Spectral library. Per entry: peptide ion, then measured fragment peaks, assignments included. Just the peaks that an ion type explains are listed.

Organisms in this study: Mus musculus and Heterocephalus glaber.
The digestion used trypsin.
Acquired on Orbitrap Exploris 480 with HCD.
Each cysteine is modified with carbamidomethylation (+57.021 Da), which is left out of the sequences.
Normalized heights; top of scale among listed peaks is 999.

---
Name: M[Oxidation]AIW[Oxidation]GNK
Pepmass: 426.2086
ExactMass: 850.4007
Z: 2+
masses: [633.346, 591.258, 520.249, 502.244, 394.209, 332.166, 318.175, 268.167, 261.159, 219.081, 191.085, 147.113, 130.088, 129.103]
heights: [149, 999, 196, 352, 152, 176, 121, 92, 179, 107, 225, 131, 101, 333]
label: ["y5", "b5", "y4", "y4-H2O", "prec-CH4SO 2+", "b3", "y3", "b3-CH4SO", "y2", "b2", "a2", "y1", "y1-NH3", "y1-H2O"]
ID confidence: fairly high

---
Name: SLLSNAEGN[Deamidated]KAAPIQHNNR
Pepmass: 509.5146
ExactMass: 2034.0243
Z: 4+
masses: [1020.530, 949.498, 878.458, 861.421, 852.910, 817.909, 781.413, 761.384, 760.884, 725.368, 716.356, 668.323, 660.846, 652.325, 651.295, 632.336, 612.646, 612.315, 574.821, 574.618, 545.607, 540.265, 439.734, 403.210, 386.204, 326.156, 315.166, 273.119, 270.636, 202.083, 201.124, 201.086, 186.088, 175.120, 173.129, 158.093, 110.072]
heights: [101, 144, 332, 159, 44, 80, 70, 147, 132, 111, 39, 232, 136, 24, 58, 42, 47, 36, 98, 130, 81, 295, 140, 97, 27, 25, 43, 40, 50, 106, 275, 22, 27, 30, 999, 24, 27]
label: ["y9", "y8", "y7", "y16 2+", "y16-NH3 2+", "y15 2+", "y6", "y14 2+ 13C", "y14 2+", "y13 2+", "y13-H2O 2+", "y5", "y12 2+", "y12-NH3 2+", "y5-NH3", "y11 2+", "y17 3+ 13C", "y17 3+", "y10 2+", "y16 3+", "y15 3+", "y4", "y7 2+", "y3", "internal LSNA", "y5-NH3 2+", "internal LSN", "internal SNA", "y4 2+", "internal SN", "b2", "internal AE", "internal NA", "y1", "a2", "y1-NH3", "imm. H"]
ID confidence: high

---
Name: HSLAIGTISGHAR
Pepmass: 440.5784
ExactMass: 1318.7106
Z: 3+
masses: [798.428, 680.369, 662.365, 640.357, 579.324, 527.269, 409.220, 264.141, 246.154, 225.099, 110.072]
heights: [156, 108, 199, 227, 174, 999, 321, 116, 102, 153, 369]
label: ["y8", "b7", "b7-H2O", "y6", "b6", "y5", "b4", "y5 2+", "y2", "b2", "imm. H"]
ID confidence: high